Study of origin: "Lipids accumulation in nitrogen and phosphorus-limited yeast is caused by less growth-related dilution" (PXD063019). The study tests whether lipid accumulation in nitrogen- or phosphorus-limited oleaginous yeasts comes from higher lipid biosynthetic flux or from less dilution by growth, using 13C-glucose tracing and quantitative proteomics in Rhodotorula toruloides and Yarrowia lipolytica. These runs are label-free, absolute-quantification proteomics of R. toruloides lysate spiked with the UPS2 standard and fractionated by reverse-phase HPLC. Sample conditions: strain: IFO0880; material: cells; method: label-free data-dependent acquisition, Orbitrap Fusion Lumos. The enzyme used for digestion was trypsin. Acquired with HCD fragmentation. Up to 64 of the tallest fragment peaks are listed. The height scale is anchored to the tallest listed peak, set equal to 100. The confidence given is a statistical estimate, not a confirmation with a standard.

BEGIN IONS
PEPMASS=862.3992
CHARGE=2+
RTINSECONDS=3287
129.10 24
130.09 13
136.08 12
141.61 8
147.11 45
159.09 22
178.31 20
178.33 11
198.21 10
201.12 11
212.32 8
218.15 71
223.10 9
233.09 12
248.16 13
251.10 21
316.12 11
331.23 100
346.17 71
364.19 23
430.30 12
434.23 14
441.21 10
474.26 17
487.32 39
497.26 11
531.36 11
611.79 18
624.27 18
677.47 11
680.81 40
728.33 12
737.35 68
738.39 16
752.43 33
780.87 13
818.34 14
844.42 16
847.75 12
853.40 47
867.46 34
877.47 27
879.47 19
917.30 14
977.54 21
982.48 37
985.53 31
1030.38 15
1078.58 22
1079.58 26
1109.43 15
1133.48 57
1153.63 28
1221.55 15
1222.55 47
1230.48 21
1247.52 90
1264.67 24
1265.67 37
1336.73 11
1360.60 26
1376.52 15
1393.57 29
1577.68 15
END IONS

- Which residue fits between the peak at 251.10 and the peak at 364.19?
  The distance between the peaks is 113.09, which fits the residue mass of leucine or isoleucine (L/I), 113.08.

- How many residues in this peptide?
  Peptide length = 15 residues.

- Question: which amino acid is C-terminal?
  That is lysine (K).

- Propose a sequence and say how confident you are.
  YSLLNC(triox)DDHQGVLAK (very likely, 90%)

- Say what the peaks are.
  y(1)-H2O	129.10
y(1)-NH3	130.09
imm. Y	136.08
y(1)	147.11
y(2)-NH3	201.12
y(2)	218.15
a(2)	223.10
b(2)-H2O	233.09
b(2)	251.10
y(3)	331.23
b(3)-H2O	346.17
b(3)	364.19
y(4)	430.30
y(8)^2	434.23
y(5)	487.32
y(11)^2	624.27
y(12)^2	680.81
y(13)^2	737.35
y(7)	752.43
y(14)^2	780.87
prec-H2O^2	853.40
y(8)	867.46
y(9)	982.48
b(9)	1109.43
y(10)	1133.48
y(11)-NH3	1230.48
y(11)	1247.52
y(12)	1360.60
b(12)-NH3	1376.52
b(12)	1393.57
b(14)	1577.68

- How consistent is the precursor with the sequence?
  The computed m/z is 862.4014; the error is therefore -2.6 ppm.

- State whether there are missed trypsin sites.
  No.

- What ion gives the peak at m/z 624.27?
  The signal at m/z 624.27 is annotated y(11)^2: the last 11 residues (NCDDHQGVLAK), charge 2+.